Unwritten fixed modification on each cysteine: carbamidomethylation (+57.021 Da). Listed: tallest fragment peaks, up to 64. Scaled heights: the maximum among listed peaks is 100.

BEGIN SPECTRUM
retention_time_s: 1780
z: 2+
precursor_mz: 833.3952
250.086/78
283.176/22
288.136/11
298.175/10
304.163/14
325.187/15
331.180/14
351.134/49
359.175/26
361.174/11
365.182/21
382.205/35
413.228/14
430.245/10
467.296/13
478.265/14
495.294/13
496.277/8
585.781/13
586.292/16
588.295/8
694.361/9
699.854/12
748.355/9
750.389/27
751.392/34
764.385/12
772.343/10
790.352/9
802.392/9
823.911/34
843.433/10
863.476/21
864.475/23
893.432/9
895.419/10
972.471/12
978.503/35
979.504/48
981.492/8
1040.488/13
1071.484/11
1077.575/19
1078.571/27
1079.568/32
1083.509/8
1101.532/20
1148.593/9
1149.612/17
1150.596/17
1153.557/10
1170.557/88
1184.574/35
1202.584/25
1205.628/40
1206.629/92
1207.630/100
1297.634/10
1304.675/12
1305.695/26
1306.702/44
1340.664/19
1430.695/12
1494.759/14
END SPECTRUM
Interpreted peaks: 250.086 -> y2 | 351.134 -> y3 | 843.433 -> b8 | 1083.509 -> b10-H2O | 1101.532 -> b10 | 1184.574 -> b11-H2O | 1202.584 -> b11 | 1297.634 -> b12-H2O
Best hit: LLGELTSEEETITAC, probability 90%
Chemical formula: C69H116N16O29S
Theoretical neutral mass: 1664.7815 Da
Precursor error: -3.4 ppm
Taxon: Myxococcus xanthus
Termini: one end was not made by the enzyme
Residues whose order the peaks leave open: L1-E8, A14-C15

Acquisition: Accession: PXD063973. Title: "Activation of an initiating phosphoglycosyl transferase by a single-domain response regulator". The sample originates from Myxococcus xanthus DK 1622. Experimental condition: strain: DK1622 background; material: cells. The protein sample was treated with trypsin for digestion. The measurements used Orbitrap Exploris 480 as the mass spectrometer and HCD for fragmentation.